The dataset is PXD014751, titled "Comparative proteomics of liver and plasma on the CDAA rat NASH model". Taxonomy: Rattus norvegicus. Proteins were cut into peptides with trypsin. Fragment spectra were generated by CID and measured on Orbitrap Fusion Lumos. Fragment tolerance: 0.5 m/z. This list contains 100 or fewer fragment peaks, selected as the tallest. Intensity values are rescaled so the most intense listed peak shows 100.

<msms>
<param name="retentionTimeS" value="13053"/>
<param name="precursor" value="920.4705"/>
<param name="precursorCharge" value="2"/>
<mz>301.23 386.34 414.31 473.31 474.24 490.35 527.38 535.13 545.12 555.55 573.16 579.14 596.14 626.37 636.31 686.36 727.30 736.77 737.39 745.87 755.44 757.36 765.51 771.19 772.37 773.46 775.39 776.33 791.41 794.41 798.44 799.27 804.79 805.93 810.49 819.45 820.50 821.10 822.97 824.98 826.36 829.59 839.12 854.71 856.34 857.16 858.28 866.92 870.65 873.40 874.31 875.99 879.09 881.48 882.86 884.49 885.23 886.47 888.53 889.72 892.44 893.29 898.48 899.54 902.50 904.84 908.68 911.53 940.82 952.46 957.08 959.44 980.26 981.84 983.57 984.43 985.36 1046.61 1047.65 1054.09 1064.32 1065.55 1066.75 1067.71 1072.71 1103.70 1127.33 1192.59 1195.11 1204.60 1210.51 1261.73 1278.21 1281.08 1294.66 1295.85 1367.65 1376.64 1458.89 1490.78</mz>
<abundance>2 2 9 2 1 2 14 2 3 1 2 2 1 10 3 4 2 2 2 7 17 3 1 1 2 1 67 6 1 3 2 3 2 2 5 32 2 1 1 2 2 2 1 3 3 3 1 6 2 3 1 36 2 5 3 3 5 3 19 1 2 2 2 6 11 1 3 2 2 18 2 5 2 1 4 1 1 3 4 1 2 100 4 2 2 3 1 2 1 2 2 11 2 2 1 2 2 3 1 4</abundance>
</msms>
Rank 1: [TMT6plex]-SSMTTGSALPVDGGFLA (99%)
Calculated mass: 1838.9287 Da
Mass error: -1.2 ppm
Intensity explained: 44%
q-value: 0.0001
Protein match: L-xylulose reductase (Dcxr, Q920P0)
Residues: 227-243
Protein's organism: Rattus norvegicus
Precursor neutral mass: 1838.926 Da
Residues the ladder does not order: S1-T4, P10-V11, F15-A17
What each peak is: {"636.31": "b4", "757.36": "y8-18", "775.39": "y8", "794.41": "b6", "881.48": "b7", "888.53": "y9", "889.72": "y9+i", "952.46": "b8", "1046.61": "y11", "1047.65": "b9-18", "1065.55": "b9", "1103.70": "y12", "1261.73": "b11", "1376.64": "b12", "1490.78": "b14"}